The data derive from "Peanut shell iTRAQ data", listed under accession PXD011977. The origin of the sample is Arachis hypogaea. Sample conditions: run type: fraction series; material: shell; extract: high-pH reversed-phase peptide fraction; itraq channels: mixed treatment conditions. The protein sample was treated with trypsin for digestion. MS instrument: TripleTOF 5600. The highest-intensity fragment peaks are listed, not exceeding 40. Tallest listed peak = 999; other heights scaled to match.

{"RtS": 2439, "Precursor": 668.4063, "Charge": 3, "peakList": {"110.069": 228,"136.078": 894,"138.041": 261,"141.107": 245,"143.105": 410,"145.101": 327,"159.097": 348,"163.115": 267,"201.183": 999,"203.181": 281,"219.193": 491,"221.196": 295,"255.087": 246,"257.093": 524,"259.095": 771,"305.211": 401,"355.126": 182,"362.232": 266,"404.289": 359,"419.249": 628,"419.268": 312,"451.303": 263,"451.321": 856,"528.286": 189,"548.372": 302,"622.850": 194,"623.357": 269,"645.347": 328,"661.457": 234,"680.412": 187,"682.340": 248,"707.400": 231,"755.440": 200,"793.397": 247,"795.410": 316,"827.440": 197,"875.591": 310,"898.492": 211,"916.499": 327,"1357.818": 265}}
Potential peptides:
- (itraq8)-NPEISALVPTLLK(itraq8) 90%
Modified residues: an iTRAQ 8-plex tag on the N-terminus and an iTRAQ 8-plex tag on K13 | Formula: C78[13C]14H159N21[15N]2O25 | Bonds covered: 5 of 12 | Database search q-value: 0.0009 | Measured neutral mass: 2002.197 Da
Ion assignments: [(305.211, "intact tag"), (419.249, "b_1"), (451.321, "y_1"), (645.347, "b_3"), (827.440, "b_5-18"), (875.591, "y_5"), (898.492, "b_6-18"), (916.499, "b_6")]